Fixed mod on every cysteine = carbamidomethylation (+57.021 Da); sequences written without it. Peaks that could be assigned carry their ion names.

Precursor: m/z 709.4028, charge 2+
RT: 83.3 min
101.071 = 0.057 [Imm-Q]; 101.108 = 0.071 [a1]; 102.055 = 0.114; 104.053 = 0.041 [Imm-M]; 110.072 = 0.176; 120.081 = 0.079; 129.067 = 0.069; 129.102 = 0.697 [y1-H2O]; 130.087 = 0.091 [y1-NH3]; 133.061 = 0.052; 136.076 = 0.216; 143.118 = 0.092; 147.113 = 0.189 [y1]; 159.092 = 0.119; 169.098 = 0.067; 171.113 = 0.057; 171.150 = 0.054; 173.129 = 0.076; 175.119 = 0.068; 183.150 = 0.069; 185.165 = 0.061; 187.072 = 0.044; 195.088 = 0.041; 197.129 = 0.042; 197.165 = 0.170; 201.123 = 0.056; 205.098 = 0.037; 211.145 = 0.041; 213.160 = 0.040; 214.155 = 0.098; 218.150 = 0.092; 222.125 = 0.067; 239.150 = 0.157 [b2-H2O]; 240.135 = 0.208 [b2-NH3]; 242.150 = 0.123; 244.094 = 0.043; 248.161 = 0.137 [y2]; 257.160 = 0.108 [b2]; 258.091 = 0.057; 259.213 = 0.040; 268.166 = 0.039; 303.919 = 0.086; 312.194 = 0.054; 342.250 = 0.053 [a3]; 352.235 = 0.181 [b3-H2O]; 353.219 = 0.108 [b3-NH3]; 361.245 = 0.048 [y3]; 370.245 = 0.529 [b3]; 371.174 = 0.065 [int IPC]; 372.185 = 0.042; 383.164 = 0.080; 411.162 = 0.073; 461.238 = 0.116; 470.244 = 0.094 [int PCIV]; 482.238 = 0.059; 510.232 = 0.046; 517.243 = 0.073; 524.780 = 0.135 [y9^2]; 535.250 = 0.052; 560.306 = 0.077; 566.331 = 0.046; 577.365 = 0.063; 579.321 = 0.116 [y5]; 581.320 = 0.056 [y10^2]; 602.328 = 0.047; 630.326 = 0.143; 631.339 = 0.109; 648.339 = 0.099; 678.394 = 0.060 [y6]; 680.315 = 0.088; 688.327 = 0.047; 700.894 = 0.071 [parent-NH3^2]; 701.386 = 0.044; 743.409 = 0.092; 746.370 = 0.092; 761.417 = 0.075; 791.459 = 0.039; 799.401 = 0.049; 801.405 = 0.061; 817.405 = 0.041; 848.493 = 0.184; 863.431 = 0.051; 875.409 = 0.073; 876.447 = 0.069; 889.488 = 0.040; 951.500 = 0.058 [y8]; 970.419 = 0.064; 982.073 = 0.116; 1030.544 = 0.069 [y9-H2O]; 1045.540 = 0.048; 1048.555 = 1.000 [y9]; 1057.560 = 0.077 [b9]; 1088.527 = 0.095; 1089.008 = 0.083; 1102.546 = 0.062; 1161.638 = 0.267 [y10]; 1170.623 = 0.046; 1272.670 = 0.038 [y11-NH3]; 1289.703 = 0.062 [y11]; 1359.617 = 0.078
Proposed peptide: KQIPCIVSMLTK, 0.99
Modifications: only the fixed ones; Molecular formula: C62H112N16O17S2; Monoisotopic mass: 1416.7833 Da; Intensity explained: 48%; Taxon: Mus musculus; Order not fixed by the main ion series: C5-I6, S8-M9

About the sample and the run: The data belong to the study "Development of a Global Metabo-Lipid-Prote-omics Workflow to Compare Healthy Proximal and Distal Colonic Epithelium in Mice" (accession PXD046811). Sample organism: Mus musculus. The sample: genotype: wild type; health: healthy. Digestion: trypsin. Spectra from Q Exactive HF-X, fragmentation method HCD.